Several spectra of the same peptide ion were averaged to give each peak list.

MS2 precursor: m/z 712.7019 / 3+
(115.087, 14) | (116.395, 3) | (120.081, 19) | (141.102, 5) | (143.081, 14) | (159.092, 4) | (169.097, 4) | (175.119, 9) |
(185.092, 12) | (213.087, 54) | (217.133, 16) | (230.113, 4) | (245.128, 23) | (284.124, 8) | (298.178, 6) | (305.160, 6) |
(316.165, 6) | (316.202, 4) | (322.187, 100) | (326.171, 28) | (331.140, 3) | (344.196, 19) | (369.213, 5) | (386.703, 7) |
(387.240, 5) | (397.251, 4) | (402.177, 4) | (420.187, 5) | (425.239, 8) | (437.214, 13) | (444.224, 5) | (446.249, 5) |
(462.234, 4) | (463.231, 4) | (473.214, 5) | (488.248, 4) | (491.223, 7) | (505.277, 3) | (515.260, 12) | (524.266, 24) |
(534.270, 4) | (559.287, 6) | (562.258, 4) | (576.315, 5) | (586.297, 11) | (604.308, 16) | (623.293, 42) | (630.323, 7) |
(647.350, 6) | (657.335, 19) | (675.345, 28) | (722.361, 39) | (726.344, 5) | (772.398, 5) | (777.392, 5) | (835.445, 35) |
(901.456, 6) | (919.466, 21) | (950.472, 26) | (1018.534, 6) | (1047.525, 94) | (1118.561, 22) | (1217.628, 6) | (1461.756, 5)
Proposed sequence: AASGGFLAPFVAPDIVWDFR
Match probability: 0.99
Modifications: none
Chemical formula: C103H146N24O26
Share of listed intensity explained: 90%
Fragment annotation: 322.187 -> y2, 1047.525 -> y8, 213.087 -> PD internal, 623.293 -> y4, 722.361 -> y5, 835.445 -> y6, 326.171 -> PDI internal, 675.345 -> b8, 950.472 -> y7, 524.266 -> y8^2+, 245.128 -> PF internal, 1118.561 -> y9, 919.466 -> b10, 657.335 -> b8-H2O, 120.081 -> imm(F), 344.196 -> PFV internal, 217.133 -> PF-CO internal, 604.308 -> b7, 115.087 -> a2, 143.081 -> b2, 437.214 -> y3, 515.260 -> y8-H2O^2+, 185.092 -> PD-CO internal, 586.297 -> b7-H2O, 175.119 -> y1, 425.239 -> PDIV internal, 284.124 -> APD internal, 491.223 -> b6, 1217.628 -> y10, 1018.534 -> b11, 316.165 -> APF internal, 647.350 -> a8, 901.456 -> b10-H2O, 305.160 -> y2-NH3, 576.315 -> a7, 473.214 -> b6-H2O, 420.187 -> y3-NH3, 772.398 -> b9, 141.102 -> AP-CO internal, 1461.756 -> y12, 726.344 -> PDIVWD internal, 169.097 -> AP internal, 463.231 -> a6, 159.092 -> imm(W), 230.113 -> b3

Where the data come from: Organism(s): Escherichia coli. Peptide fragmentation: HCD.